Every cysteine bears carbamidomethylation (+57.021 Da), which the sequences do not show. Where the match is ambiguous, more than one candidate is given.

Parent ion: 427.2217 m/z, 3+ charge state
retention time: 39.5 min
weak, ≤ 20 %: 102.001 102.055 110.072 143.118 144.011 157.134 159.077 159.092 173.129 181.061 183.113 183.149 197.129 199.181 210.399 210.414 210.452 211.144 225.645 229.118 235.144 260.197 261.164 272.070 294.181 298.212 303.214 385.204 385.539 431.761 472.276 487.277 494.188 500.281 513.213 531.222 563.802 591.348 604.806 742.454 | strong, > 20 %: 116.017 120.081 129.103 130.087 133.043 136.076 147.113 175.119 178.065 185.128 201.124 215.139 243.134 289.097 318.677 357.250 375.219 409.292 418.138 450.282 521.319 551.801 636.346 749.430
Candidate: CQELLDAFKR
Match probability: 0.99
Alternatives: none found
Modifications: only the fixed ones; Mass error: +3.3 ppm; Matched intensity: 55%; Backbone bonds with an ion: 8 of 9; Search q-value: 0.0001; Precursor neutral mass: 1278.643 Da; Peptide ends: one end was not made by the enzyme; Order taken from the database: C1-Q2
Fragment ions:
102.055  Imm-E
120.081  Imm-F
133.043  a1
175.119  y1
201.124  internal LD-CO
215.139  internal EL-CO
225.645  y3++
229.118  internal LD
243.134  internal EL
261.164  y4++
272.070  b2-NH3
289.097  b2
303.214  y2
318.677  y5++
375.219  y6++
418.138  b3
431.761  y7++
450.282  y3
487.277  y8-H2O++
513.213  b4-H2O
521.319  y4
531.222  b4
551.801  y9-NH3++
636.346  y5
749.430  y6

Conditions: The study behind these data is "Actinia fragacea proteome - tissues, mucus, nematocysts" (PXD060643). Material from Actinia fragacea was analysed. Sample conditions: extract: SDT buffer protein extract, trypsin digest. The digest was prepared with trypsin. Instrument used: Q Exactive HF. Fragmentation used: HCD.